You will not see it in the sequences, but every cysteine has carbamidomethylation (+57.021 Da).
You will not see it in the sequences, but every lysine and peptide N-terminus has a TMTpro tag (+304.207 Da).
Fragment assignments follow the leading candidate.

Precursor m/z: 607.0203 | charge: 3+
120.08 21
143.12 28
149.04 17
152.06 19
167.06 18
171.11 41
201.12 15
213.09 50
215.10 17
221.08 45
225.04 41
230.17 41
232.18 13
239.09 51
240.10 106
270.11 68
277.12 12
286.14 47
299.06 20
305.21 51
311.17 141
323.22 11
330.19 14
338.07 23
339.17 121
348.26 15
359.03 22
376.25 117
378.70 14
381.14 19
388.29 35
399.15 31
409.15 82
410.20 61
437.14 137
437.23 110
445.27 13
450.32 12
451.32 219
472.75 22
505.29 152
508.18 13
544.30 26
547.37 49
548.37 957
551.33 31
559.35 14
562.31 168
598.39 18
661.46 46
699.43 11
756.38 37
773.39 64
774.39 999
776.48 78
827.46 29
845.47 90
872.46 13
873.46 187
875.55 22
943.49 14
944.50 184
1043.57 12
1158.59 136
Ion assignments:
y1 +K 451.32
y2 +P 548.37
y3 +L 661.46
y4 +D 776.48
y5 +V 875.55
b1 +A 376.25
b2 +E 505.29
b3 +G 562.31
b5 +PD 774.39
b6 +V 873.46
b7 +A 944.50
b8 +V 1043.57
b9 +D 1158.59
b3-H2O 544.30
b5-H2O 756.38
a1 348.26
a6 845.47
VA-CO internal 143.12
VA internal 171.11
PD internal 213.09
DV internal 215.10
GPD internal 270.11
DVA internal 286.14
EGPD internal 399.15
cleaved tag 305.21
Call: AEGPDVAVDLPK [99%]
Modifications: only the fixed ones
Error: +0.4 ppm
Protein match: AHNAK nucleoprotein (Ahnak, E9Q616)
Protein positions: 3217-3228
Measured neutral mass: 1818.039 Da

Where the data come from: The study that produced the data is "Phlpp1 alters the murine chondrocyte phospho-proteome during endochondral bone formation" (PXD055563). The sample under study is from Mus musculus. Sample details: material: chondrocytes; extract: phosphopeptide enriched (Fe-NTA); fraction: 08. enzyme=trypsin. Spectra were acquired on Orbitrap Fusion Lumos.